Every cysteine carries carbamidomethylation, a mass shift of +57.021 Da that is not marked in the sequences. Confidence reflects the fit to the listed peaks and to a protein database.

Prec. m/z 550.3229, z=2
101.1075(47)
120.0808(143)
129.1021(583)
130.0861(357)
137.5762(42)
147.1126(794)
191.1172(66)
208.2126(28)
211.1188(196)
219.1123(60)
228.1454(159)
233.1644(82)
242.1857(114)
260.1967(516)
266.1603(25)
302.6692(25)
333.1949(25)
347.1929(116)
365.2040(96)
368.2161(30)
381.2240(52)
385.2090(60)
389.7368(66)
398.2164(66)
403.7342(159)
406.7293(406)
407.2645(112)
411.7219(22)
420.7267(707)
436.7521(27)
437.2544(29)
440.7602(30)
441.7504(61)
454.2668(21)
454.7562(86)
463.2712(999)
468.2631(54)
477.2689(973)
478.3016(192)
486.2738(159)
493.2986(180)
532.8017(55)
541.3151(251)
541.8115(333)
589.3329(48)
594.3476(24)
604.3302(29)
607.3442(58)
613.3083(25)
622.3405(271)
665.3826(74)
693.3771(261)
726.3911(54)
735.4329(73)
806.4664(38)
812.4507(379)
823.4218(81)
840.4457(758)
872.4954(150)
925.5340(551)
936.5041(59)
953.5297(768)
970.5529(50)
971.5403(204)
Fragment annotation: {"477.2689": "b8^2+", "147.1126": "y1", "953.5297": "b8", "840.4457": "b7", "420.7267": "b7^2+", "129.1021": "y1-H2O", "925.5340": "a8", "260.1967": "y2", "812.4507": "a7", "130.0861": "y1-NH3", "541.8115": "prec-NH3^2+", "622.3405": "b5", "693.3771": "b6", "541.3151": "prec-H2O^2+", "211.1188": "b2-NH3", "478.3016": "y4", "493.2986": "b4", "228.1454": "b2", "872.4954": "y7", "120.0808": "imm. F", "347.1929": "b6^2+", "242.1857": "y2-H2O", "407.2645": "y3", "365.2040": "b3", "823.4218": "b7-NH3", "665.3826": "a6", "735.4329": "y6", "191.1172": "int(AF-CO)", "219.1123": "int(AF)", "936.5041": "b8-NH3", "607.3442": "y5", "468.2631": "b8-H2O^2+", "589.3329": "y5-H2O", "101.1075": "imm. K", "604.3302": "b5-H2O", "437.2544": "y7^2+ M+1", "436.7521": "y7^2+", "302.6692": "b5-H2O^2+", "266.1603": "int(HK)", "594.3476": "a5", "411.7219": "b7-H2O^2+"}
Interpretation: ARHKEAFLK
Confidence: secure
Other candidates: -
Modifications: none; Formula: C50H82N16O12; Calculated mass: 1098.6298 Da; Matched intensity: 78%; Bonds covered: 7 of 8; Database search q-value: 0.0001; Protein: Dihydrolipoyllysine-residue succinyltransferase component of 2-oxoglutarate dehydrogenase complex, mitochondrial (DLST, P36957); Protein positions: 264-272; Taxon: Homo sapiens; Measured neutral mass: 1098.631 Da; Order not shown by the fragments: A1-R2

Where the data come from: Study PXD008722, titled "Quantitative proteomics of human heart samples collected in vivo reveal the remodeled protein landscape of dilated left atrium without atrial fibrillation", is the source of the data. The origin of the sample is Homo sapiens. Experimental condition: material: right atrium biopsy; clinical group: mitral valve regurgitation; fraction: 8. Peptides were generated by digestion with trypsin. Instrument and fragmentation method: Q Exactive, HCD.